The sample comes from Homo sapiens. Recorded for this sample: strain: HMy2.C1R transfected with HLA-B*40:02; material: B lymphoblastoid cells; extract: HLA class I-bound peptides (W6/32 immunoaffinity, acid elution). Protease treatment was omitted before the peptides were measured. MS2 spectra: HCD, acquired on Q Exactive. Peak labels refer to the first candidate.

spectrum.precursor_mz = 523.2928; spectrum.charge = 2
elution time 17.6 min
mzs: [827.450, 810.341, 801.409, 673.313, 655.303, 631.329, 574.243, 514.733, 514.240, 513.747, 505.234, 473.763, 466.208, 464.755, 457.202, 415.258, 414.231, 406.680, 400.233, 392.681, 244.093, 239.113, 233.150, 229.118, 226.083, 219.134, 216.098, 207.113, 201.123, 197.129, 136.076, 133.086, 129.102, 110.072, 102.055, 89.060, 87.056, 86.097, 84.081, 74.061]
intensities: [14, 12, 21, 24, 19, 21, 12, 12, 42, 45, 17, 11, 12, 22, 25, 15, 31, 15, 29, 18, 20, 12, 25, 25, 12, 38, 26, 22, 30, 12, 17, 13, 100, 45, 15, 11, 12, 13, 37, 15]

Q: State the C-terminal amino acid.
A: Valine, symbol V.

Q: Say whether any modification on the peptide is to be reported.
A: No reportable modification.

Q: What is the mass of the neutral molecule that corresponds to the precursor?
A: Multiplying (m/z − 1.00728) by 2 gives a neutral mass of 1044.571 Da.

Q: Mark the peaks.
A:
- 219.134: y2
- 415.258: y4
- 473.763: y8++
- 229.118: b2
- 631.329: b5
- 827.450: b7
- 414.231: b7++
- 464.755: b8++
- 400.233: y7-H2O++
- 201.123: a2
- 74.061: imm(T)
- 84.081: imm(K-NH3)
- 102.055: imm(E)
- 110.072: imm(H)

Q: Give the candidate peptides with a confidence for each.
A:
  VEKHHPVTV - 0.99